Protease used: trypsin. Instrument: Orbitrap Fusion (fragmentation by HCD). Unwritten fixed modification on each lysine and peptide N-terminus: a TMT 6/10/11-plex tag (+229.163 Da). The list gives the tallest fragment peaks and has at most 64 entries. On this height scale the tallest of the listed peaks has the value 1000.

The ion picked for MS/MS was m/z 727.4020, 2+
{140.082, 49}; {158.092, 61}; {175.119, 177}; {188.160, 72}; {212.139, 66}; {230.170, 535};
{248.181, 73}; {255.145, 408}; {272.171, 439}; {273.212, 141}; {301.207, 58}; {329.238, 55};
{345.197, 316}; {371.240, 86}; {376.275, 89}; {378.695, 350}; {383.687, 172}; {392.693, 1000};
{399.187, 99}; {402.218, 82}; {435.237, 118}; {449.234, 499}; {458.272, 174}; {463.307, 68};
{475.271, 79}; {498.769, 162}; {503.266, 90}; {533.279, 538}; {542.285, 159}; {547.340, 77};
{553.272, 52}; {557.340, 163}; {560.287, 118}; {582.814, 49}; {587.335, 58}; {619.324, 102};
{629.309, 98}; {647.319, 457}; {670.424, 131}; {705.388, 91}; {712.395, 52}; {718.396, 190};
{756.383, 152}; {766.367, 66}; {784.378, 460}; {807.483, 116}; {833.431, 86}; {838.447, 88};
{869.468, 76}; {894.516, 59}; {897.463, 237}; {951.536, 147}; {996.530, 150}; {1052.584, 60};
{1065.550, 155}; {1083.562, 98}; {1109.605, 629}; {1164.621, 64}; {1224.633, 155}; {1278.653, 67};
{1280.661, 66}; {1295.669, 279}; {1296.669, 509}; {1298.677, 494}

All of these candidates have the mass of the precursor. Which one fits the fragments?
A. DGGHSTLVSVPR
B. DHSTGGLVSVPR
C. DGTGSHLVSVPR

Best fit: C
Matched b and y fragment ions: 18 for A, 16 for B and 24 for C.

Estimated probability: 0.99
Peak labels: [(392.693, "b6++"), (1109.605, "y11+"), (533.279, "b9-H2O++"), (230.170, "intact tag"), (449.234, "b7++"), (784.378, "b6+"), (647.319, "b5+"), (272.171, "y2+"), (255.145, "y2-NH3+"), (345.197, "b1+"), (897.463, "b7+"), (718.396, "parent-H2O++"), (175.119, "y1+"), (458.272, "y4+"), (383.687, "b6-H2O++"), (557.340, "y5+"), (498.769, "b8++"), (542.285, "b9++"), (1065.550, "b9-H2O+"), (756.383, "a6+"), (996.530, "b8+"), (951.536, "y9+"), (670.424, "y6+"), (560.287, "b4+"), (807.483, "y7+"), (619.324, "a5+"), (1083.562, "b9+"), (629.309, "b5-H2O+"), (503.266, "b3+"), (371.240, "y3+"), (402.218, "b2+"), (475.271, "a3+"), (869.468, "a7+"), (766.367, "b6-H2O+"), (1164.621, "b10-H2O+"), (158.092, "y1-NH3+"), (1052.584, "y10+"), (894.516, "y8+"), (582.814, "b10-H2O++")]